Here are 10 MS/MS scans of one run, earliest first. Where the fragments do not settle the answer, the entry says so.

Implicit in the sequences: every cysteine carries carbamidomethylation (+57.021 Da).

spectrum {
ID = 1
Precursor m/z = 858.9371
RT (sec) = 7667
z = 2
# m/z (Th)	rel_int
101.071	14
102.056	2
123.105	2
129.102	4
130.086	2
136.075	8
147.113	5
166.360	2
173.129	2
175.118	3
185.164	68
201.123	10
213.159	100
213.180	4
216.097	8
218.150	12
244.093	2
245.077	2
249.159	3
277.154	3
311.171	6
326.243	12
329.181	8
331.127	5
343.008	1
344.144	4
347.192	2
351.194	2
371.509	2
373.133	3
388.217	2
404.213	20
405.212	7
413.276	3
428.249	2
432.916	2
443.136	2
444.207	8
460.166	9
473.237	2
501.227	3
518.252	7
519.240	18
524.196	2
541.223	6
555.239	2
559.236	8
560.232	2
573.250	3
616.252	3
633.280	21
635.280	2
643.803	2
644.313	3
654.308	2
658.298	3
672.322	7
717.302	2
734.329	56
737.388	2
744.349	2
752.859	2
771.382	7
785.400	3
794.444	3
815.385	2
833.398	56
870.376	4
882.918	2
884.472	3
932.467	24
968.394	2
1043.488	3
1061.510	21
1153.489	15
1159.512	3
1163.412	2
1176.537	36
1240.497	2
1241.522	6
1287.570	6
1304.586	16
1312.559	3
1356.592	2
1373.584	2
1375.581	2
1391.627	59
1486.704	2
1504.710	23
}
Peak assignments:
immonium Q 101.071
immonium E 102.056
y1-H2O+ 129.102
y1-NH3+ 130.086
y1+ 147.113
a2+ 185.164
y2-NH3+ 201.123
b2+ 213.159
internal SQ 216.097
y2+ 218.150
internal QD 244.093
internal DE 245.077
b3+ 326.243
y3-H2O+ 329.181
internal SQD 331.127
internal DEV 344.144
y3+ 347.192
internal QDE 373.133
y4+ 404.213
b4+ 413.276
internal VISQ 428.249
internal ISQD 444.207
internal SQDE 460.166
y5-H2O+ 501.227
y5+ 519.240
y6-NH3+ 616.252
y6+ 633.280
y7-NH3+ 717.302
y7+ 734.329
y14-NH3++ 744.349
y14++ 752.859
b7+ 785.400
y8-H2O+ 815.385
y8+ 833.398
b8+ 884.472
y9+ 932.467
y10+ 1061.510
y11-NH3+ 1159.512
y11+ 1176.537
y12-NH3+ 1287.570
y12+ 1304.586
y13+ 1391.627
y14-H2O+ 1486.704
y14+ 1504.710
Top candidate: IVISQDEVVTNN[Deamidated]GEAK - 0.95 or IVISQDEVVTN[Deamidated]NGEAK - 0.05
The peaks do not settle the modification site.
Formula: C72H121N19O29; Theoretical neutral mass: 1715.8578 Da; Cleavages seen: 14 of 15; Species: Homo sapiens; Measured neutral mass: 1715.860 Da; Order not fixed by the main ion series: I1-V2

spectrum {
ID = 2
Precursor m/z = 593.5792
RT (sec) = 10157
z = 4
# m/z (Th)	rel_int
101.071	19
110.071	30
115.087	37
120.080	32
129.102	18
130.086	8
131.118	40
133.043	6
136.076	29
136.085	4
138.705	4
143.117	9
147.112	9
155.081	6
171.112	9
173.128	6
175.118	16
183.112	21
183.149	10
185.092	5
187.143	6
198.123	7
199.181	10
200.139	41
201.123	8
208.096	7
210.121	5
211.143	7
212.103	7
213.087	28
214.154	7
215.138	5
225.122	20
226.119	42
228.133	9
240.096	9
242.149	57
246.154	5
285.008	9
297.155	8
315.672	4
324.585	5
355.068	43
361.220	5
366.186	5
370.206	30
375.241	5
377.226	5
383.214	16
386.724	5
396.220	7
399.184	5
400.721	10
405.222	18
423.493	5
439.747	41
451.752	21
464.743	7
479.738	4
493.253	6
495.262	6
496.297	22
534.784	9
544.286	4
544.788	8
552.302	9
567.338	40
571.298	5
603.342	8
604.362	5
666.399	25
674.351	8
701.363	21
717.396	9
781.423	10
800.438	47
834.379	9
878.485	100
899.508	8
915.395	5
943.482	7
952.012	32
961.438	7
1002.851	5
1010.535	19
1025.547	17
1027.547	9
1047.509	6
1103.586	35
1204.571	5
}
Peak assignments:
immonium Q 101.071
immonium H 110.071
y1+ 175.118
a2+ 214.154
b2-NH3+ 225.122
b2+ 242.149
y2+ 246.154
internal PQA 297.155
y3-NH3+ 366.186
b3+ 370.206
y3+ 383.214
internal PQAV 396.220
internal PGLH 405.222
y8++ 439.747
y9-NH3++ 495.262
y4+ 496.297
y10++ 552.302
y5+ 567.338
y6+ 666.399
y7+ 781.423
y8+ 878.485
y18++ 952.012
y10+ 1103.586
Top candidate: LQQVPGLHPQAVPQPDVALHAR - 0.99
Formula: C106H171N33O29; Theoretical neutral mass: 2370.2920 Da; Cleavages seen: 12 of 21; Species: Homo sapiens; Measured neutral mass: 2370.288 Da; Order not fixed by the main ion series: L1-Q2, P5-V12, P13-Q14

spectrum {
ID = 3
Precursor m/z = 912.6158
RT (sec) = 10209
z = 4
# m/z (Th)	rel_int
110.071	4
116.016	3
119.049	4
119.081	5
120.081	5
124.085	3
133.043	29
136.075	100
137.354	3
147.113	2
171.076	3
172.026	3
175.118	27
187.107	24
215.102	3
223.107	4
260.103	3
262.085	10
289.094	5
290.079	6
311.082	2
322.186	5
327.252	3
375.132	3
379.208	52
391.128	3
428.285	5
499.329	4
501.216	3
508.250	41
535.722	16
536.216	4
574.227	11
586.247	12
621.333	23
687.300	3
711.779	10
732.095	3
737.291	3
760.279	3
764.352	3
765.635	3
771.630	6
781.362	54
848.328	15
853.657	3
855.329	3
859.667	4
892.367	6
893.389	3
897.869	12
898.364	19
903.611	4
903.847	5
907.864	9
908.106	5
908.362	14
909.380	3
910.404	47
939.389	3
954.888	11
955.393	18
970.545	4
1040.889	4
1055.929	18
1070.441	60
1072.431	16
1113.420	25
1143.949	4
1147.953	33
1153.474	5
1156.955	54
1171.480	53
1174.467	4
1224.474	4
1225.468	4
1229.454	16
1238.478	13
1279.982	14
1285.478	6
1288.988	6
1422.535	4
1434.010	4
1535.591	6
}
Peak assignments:
immonium H 110.071
immonium F 120.081
immonium C(cam) 133.043
immonium Y 136.075
y1+ 175.118
a2+ 187.107
b2+ 215.102
internal VC 260.103
internal TC 262.085
internal CQ 289.094
internal CE 290.079
y2+ 322.186
b3+ 375.132
y3+ 379.208
internal TCE 391.128
y4+ 508.250
y8++ 535.722
b5+ 574.227
y9++ 586.247
y5+ 621.333
b6+ 687.300
b12++ 711.779
b20+++ 771.630
y6+ 781.362
b14++ 848.328
b22+++ 859.667
y7-NH3+ 893.389
b15++ 897.869
b15++ isotope 898.364
p-H2O++++ 907.864
p-NH3++++ 908.106
p-NH3++++ isotope 908.362
y7+ 910.404
b8+ 939.389
b16++ 954.888
b16++ isotope 955.393
b18++ 1055.929
y8+ 1070.441
b19++ 1113.420
b20-H2O++ 1147.953
y9-H2O+ 1153.474
b20++ 1156.955
y9+ 1171.480
b21-H2O++ 1229.454
b21++ 1238.478
b22-H2O++ 1279.982
b11+ 1285.478
b22++ 1288.988
b12+ 1422.535
Top candidate: DVCQAIDHGCEHICVNSDDSYTCECLEGFR isolated at M+1 - 0.90
Formula: C146H220N44O56S5; Theoretical neutral mass: 3645.4323 Da; Cleavages seen: 22 of 29; Species: Homo sapiens; Measured neutral mass: 3646.434 Da (M+1 peak); Order not fixed by the main ion series: D1-V2, Q4-A5, D7-H8, G9-E11, I13-C14, S17-D18

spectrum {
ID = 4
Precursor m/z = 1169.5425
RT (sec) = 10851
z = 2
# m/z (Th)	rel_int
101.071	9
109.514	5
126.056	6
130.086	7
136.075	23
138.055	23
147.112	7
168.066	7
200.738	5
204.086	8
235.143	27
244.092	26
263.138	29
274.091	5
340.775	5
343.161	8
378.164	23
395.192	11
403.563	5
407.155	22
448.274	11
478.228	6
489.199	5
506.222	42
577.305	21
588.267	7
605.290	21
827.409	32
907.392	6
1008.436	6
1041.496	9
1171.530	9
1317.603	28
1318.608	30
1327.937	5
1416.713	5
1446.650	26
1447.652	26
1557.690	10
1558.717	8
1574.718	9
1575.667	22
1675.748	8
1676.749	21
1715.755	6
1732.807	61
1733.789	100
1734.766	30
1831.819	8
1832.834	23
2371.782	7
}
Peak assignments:
immonium Q 101.071
y1-NH3+ 130.086
immonium Y 136.075
y1+ 147.112
a2+ 235.143
internal DQ 244.092
b2+ 263.138
internal DQV 343.161
b3+ 378.164
internal YDQ 407.155
y4+ 448.274
a4+ 478.228
b4-NH3+ 489.199
b4+ 506.222
b5-NH3+ 588.267
b5+ 605.290
y7+ 827.409
y9+ 1041.496
y11+ 1317.603
y11+ isotope 1318.608
y12+ 1446.650
y12+ isotope 1447.652
y13-NH3+ 1557.690
y13+ 1574.718
y14+ 1675.748
y14+ isotope 1676.749
y15-NH3+ 1715.755
Top candidate: VYDQVGTQEFEDVSYESTLK isolated at M+1 - 0.90
Formula: C103H153N23O39; Theoretical neutral mass: 2336.0696 Da; Cleavages seen: 12 of 19; Species: Homo sapiens; Measured neutral mass: 2337.070 Da (M+1 peak); Order not fixed by the main ion series: V1-Y2, F10-E11, D12-V13, S14-E16, S17-L19

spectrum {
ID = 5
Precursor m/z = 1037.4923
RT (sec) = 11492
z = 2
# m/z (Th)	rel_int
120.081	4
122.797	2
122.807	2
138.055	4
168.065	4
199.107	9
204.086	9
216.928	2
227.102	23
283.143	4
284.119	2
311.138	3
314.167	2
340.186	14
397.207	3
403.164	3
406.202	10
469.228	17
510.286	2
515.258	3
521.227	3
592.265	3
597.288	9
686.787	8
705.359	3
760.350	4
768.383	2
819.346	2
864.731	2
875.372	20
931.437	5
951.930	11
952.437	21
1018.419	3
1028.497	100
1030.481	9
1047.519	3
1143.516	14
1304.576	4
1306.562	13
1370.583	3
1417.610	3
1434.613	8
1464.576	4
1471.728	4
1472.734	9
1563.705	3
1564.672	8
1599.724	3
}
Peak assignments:
internal ELA 314.167
internal IPE 340.186
b4+ 397.207
y4+ 406.202
internal PELE 469.228
b5+ 510.286
y5+ 521.227
y6+ 592.265
internal PELEQ 597.288
y7+ 705.359
internal PELEQY 760.350
y9+ 931.437
y17++ 951.930
y17++ isotope 952.437
y10+ 1028.497
y11+ 1143.516
y12+ 1306.562
y13-NH3+ 1417.610
y13+ 1434.613
y14+ 1563.705
Top candidate: GIPELEQYDPPELADSSGR isolated at M+1 - 0.75 or GIPELEQ[Deamidated]YDPPELADSSGR - 0.15
The 1 Da shift has two readings: isotope or deamidation.
Species: Homo sapiens; Measured neutral mass: 2072.970 Da (M+1 peak)

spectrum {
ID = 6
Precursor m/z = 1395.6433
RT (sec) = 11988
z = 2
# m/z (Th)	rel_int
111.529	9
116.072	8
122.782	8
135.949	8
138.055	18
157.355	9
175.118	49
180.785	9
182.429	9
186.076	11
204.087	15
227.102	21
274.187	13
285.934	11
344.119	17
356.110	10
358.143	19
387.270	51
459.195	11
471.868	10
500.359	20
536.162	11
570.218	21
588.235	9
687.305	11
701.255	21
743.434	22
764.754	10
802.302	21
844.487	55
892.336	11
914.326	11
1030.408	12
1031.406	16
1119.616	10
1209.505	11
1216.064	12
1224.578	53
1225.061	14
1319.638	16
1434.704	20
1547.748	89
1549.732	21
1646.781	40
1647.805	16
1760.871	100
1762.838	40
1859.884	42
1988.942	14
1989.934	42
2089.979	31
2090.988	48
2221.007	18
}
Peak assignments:
y1+ 175.118
internal PE 227.102
y2+ 274.187
b3+ 344.119
internal PEM 358.143
y3+ 387.270
y4+ 500.359
b5+ 570.218
internal PEMTE 588.235
internal PEMTEV 687.305
b6+ 701.255
y6+ 743.434
b7+ 802.302
y7+ 844.487
b8-NH3+ 914.326
b9+ 1030.408
y11+ 1319.638
y13+ 1547.748
y15+ 1760.871
y17+ 1988.942
y18+ 2089.979
y18+ isotope 2090.988
Top candidate: NNDPEMTEVNVNNSDCITNEILVR - 0.99
Formula: C112H184N34O45S2; Theoretical neutral mass: 2789.2596 Da; Cleavages seen: 13 of 23; Species: Homo sapiens; Measured neutral mass: 2789.272 Da; Order not fixed by the main ion series: N1-D3, P4-E5, E8-V9, N10-V11, S14-I17, N19-E20

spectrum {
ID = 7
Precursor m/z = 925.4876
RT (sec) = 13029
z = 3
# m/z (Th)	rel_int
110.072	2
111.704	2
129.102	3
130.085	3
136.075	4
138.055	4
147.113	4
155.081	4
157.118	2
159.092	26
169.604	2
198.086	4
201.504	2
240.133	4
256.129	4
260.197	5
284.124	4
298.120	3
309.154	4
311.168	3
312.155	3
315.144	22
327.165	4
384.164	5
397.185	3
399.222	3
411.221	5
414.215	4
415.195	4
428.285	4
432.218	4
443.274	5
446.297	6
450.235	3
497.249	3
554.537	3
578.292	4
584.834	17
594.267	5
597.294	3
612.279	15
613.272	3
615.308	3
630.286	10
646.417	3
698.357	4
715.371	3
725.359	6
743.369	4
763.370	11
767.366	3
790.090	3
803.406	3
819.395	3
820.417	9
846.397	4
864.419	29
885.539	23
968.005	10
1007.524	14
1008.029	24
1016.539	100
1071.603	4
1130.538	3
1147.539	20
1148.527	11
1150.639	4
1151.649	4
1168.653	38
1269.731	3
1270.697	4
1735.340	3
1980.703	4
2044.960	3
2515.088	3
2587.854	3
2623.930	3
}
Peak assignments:
y1-H2O+ 129.102
y1-NH3+ 130.085
y1+ 147.113
internal PG 155.081
immonium W 159.092
internal PAA 240.133
internal GPT 256.129
y2+ 260.197
internal PGE 284.124
internal PTQ-H2O 309.154
internal WQ 315.144
internal PTQ 327.165
b3-H2O+ 397.185
internal VWQ 414.215
b3+ 415.195
y4-H2O+ 428.285
y9++ 443.274
y4+ 446.297
internal PPGPT 450.235
internal PPGPTQ 578.292
y12++ 584.834
b5-H2O+ 612.279
b5+ 630.286
y6+ 646.417
b6-H2O+ 725.359
b6+ 743.369
y9+ 885.539
y20++ 968.005
y21-H2O++ 1007.524
y21-NH3++ 1008.029
y21++ 1016.539
y11+ 1071.603
y12-H2O+ 1150.639
y12-H2O+ isotope 1151.649
y12+ 1168.653
Top candidate: EVWQSLPPGPTQGQTPGEPAASLSVLK - 0.90
Formula: C124H196N32O40; Theoretical neutral mass: 2773.4287 Da; Cleavages seen: 11 of 26; Species: Homo sapiens; Measured neutral mass: 2773.441 Da; Order not fixed by the main ion series: E1-W3, Q4-S5, P8-T15, G17-E18, P19-A21, S22-L23, S24-V25

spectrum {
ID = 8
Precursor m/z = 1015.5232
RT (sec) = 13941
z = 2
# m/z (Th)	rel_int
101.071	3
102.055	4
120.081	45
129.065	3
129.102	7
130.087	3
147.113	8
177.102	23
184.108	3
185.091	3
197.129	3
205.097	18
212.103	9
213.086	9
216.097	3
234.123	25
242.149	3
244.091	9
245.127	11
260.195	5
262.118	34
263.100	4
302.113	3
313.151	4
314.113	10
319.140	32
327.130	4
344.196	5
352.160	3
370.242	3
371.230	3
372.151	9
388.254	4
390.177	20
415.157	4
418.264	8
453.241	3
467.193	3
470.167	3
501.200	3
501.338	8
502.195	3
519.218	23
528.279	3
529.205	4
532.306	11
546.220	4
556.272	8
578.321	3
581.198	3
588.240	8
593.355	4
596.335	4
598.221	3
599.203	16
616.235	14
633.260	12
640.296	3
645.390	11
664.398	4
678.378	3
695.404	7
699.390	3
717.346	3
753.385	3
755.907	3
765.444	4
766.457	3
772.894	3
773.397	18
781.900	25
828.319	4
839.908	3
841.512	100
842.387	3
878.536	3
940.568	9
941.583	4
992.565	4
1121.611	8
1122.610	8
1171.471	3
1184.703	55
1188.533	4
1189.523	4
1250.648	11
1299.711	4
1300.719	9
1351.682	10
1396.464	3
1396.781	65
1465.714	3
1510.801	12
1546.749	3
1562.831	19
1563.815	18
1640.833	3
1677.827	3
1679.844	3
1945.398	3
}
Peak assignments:
internal GA-CO 101.071
immonium E 102.055
immonium F 120.081
internal GA 129.065
y1-H2O+ 129.102
y1-NH3+ 130.087
y1+ 147.113
internal FG-CO 177.102
internal NP-CO 184.108
internal PD-CO 185.091
internal VP 197.129
internal FG 205.097
internal NP 212.103
internal PD 213.086
internal NT 216.097
a2+ 234.123
internal EN 244.091
internal PF 245.127
b2+ 262.118
b3-NH3+ 302.113
b3+ 319.140
internal NPD 327.130
internal PFV 344.196
internal GAEN 372.151
b4+ 390.177
y4+ 418.264
b5-H2O+ 501.200
b5-NH3+ 502.195
b5+ 519.218
y5+ 532.306
internal PDPFV 556.272
internal PVLNTA 596.335
b6-NH3+ 616.235
b6+ 633.260
y6+ 645.390
y14++ 755.907
b8-NH3+ 828.319
y8+ 841.512
y9+ 940.568
y11+ 1184.703
b11+ 1188.533
y12+ 1299.711
y12+ isotope 1300.719
y13+ 1396.781
y14+ 1510.801
Top candidate: NFGAENPDPFVPVLNTAVK isolated at M+1 - 0.90
Formula: C93H141N23O28; Theoretical neutral mass: 2028.0316 Da; Cleavages seen: 13 of 18; Species: Homo sapiens; Measured neutral mass: 2029.032 Da (M+1 peak); Order not fixed by the main ion series: N1-F2, P9-F10, P12-V13, T16-V18

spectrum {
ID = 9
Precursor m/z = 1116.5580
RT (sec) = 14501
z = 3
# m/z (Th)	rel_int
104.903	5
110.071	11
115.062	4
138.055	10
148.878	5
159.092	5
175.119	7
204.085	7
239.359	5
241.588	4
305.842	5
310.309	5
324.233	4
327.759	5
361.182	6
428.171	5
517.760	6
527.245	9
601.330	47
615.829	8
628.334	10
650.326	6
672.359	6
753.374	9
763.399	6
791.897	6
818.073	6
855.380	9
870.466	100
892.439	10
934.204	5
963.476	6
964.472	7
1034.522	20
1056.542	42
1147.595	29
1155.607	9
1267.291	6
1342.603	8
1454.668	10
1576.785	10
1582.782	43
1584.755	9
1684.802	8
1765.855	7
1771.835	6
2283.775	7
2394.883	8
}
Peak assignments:
immonium H 110.071
immonium W 159.092
y1+ 175.119
b10++ 517.760
internal PDSQV 527.245
y5+ 601.330
b12-H2O++ 615.829
b6+ 650.326
y6+ 672.359
b14++ 753.374
b7+ 763.399
y14++ 791.897
y8+ 870.466
b8+ 892.439
b9+ 963.476
b9+ isotope 964.472
b10+ 1034.522
y9+ 1056.542
b11+ 1147.595
y10+ 1155.607
b15+ 1576.785
y14+ 1582.782
Top candidate: HNTPSLLEAALTQEASTPDSQVWPTAPDITR isolated at M+1 - 0.90
Formula: C145H228N40O51; Theoretical neutral mass: 3345.6477 Da; Cleavages seen: 15 of 30; Species: Homo sapiens; Measured neutral mass: 3346.652 Da (M+1 peak); Order not fixed by the main ion series: H1-L6, T12-E14, S16-T17, P18-Q21, P24-T25, P27-T30

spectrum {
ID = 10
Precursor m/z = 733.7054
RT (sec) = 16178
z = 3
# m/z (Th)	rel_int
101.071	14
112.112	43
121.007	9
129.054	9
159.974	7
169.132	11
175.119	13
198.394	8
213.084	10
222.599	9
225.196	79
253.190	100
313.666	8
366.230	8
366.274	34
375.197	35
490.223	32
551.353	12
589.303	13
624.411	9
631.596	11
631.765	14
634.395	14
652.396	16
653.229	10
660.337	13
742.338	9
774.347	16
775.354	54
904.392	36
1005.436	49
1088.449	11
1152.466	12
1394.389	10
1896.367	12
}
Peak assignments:
immonium Q 101.071
y1+ 175.119
y3+ 375.197
y4+ 490.223
y5+ 589.303
y6+ 660.337
y7+ 775.354
y8+ 904.392
y9+ 1005.436
Top candidate: [Acetyl]-ILLQGTPVAQMTEDAVDAER - 0.90
Formula: C93H155N25O34S; Theoretical neutral mass: 2198.0889 Da; Cleavages seen: 8 of 19; Species: Homo sapiens; Measured neutral mass: 2198.094 Da; Order not fixed by the main ion series: I1-M11, A18-E19

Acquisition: The sample under study is from Homo sapiens. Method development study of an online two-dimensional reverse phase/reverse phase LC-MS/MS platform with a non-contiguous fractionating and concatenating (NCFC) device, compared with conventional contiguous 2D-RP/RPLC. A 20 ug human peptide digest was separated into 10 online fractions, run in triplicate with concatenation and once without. Experimental condition: fraction: 10. Enzyme used for proteolysis: trypsin. Ion dissociation was performed by HCD.